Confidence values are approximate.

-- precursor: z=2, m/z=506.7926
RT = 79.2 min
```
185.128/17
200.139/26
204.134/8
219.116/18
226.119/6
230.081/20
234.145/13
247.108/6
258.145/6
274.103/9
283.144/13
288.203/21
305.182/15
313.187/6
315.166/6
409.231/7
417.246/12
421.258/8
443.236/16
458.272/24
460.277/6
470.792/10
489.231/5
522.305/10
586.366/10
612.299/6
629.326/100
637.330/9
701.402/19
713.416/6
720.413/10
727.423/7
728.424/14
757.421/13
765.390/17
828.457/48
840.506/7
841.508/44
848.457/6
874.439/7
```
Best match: AIAKPDEIR
P(correct): 99%
Runners-up: none close
Chemical formula: C44H77N13O14; Theoretical neutral mass: 1011.5713 Da; Precursor mass error: -0.6 ppm; Explained intensity: 37%; Backbone bonds with an ion: 5 of 8; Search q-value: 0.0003; Source protein: Acetyl-coenzyme A synthetase (acsA, Q8KBY0); Specificity: one end was not made by the enzyme; Residues the ladder does not order: A1-I2, P5-D6, I8-R9
Ions assigned: 185.128 [b2], 288.203 [y2], 315.166 [y5^2+], 417.246 [y3], 612.299 [y5-17], 629.326 [y5], 757.421 [y6], 828.457 [y7]

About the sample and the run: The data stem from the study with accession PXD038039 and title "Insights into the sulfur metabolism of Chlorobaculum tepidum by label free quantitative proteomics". Source organism: Chlorobaculum tepidum TLS. Experimental condition: material: whole cell lysate; time: 40 hours post incubation. Proteins were digested with trypsin. Tandem mass spectra were obtained by HCD.